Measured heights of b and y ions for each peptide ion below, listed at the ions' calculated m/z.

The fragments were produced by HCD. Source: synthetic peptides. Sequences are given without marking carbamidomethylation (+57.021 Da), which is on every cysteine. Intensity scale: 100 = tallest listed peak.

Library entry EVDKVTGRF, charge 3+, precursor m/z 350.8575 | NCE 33
• 166.086 : 3 y1
• 322.187 : 2 y2
• 354.214 : 4 y6++
• 379.209 : 58 y3
• 411.727 : 4 y7++
• 480.257 : 100 y4
• 579.325 : 45 y5
• 707.420 : 2 y6
• 822.447 : 1 y7

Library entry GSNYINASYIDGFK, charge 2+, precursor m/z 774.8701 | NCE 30
• 145.061 : 5 b2
• 147.113 : 11 y1
• 259.104 : 39 b3
• 294.181 : 5 y2
• 351.203 : 37 y3
• 422.167 : 41 b4
• 466.230 : 32 y4
• 535.251 : 9 b5
• 579.314 : 19 y5
• 720.331 : 2 b7
• 742.377 : 16 y6
• 829.409 : 39 y7
• 900.446 : 33 y8
• 1014.489 : 100 y9
• 1127.573 : 51 y10
• 1290.636 : 12 y11

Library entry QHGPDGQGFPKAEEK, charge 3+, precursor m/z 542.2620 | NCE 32
• 147.113 : 18 y1
• 266.125 : 11 b2
• 276.155 : 25 y2
• 296.627 : 2 b6++
• 323.146 : 3 b3
• 351.195 : 34 y6++
• 405.198 : 3 y3
• 424.729 : 5 y7++
• 453.240 : 5 y8++
• 476.235 : 15 y4
• 545.780 : 13 y10++
• 592.247 : 9 b6
• 603.293 : 1 y11++
• 604.330 : 11 y5
• 651.820 : 19 y12++
• 675.315 : 1 b13++
• 680.331 : 56 y13++
• 701.383 : 100 y6
• 720.306 : 1 b7
• 739.837 : 2 b14++
• 777.327 : 8 b8
• 848.451 : 6 y7
• 905.473 : 24 y8
• 924.396 : 4 b9
• 1021.449 : 1 b10
• 1090.553 : 4 y10
• 1205.580 : 4 y11

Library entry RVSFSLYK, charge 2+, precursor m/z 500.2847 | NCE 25
• 147.113 : 71 y1
• 310.176 : 56 y2
• 343.209 : 1 b3
• 345.700 : 1 b6++
• 423.260 : 4 y3
• 427.232 : 2 b7++
• 490.277 : 3 b4
• 510.292 : 3 y4
• 577.309 : 20 b5
• 690.393 : 100 b6
• 744.393 : 2 y6
• 843.461 : 3 y7
• 853.457 : 81 b7